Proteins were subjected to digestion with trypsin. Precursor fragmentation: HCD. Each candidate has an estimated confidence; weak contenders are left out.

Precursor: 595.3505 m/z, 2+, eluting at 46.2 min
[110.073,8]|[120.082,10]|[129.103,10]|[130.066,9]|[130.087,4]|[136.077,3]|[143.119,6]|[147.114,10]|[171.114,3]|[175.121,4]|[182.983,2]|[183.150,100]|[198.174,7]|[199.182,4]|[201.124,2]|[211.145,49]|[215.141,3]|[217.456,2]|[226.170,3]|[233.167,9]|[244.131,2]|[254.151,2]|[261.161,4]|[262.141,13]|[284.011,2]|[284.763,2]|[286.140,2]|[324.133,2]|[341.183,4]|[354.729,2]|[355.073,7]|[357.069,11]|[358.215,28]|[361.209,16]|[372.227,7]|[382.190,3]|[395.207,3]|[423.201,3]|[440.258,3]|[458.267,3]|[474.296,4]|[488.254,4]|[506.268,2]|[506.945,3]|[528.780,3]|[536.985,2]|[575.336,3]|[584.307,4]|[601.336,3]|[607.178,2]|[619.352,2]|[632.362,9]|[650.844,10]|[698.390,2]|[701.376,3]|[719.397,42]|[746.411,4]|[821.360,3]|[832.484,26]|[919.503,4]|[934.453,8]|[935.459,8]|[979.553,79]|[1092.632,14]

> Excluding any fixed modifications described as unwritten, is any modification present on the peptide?
No modification to report.

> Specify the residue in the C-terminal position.
Lysine [K].

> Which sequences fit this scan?
PIFISGTIVDK
Estimated confidence: secure, 99%
Next best: n/a

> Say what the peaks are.
F immonium (120.082), y1-H2O (129.103), y1-NH3 (130.087), y1 (147.114), a2 (183.150), int(IS) (201.124), b2 (211.145), int(TI) (215.141), int(IF-CO) (233.167), y2-H2O (244.131), int(IF) (261.161), y2 (262.141), b3 (358.215), y3 (361.209), y4 (474.296), y5 (575.336), y6 (632.362), b7-H2O (698.390), y7-H2O (701.376), y7 (719.397), y8 (832.484), y9 (979.553), y10 (1092.632)

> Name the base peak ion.
Assignment for m/z 183.150: a2, i.e. the first 2 residues (PI), charge 1+, minus CO.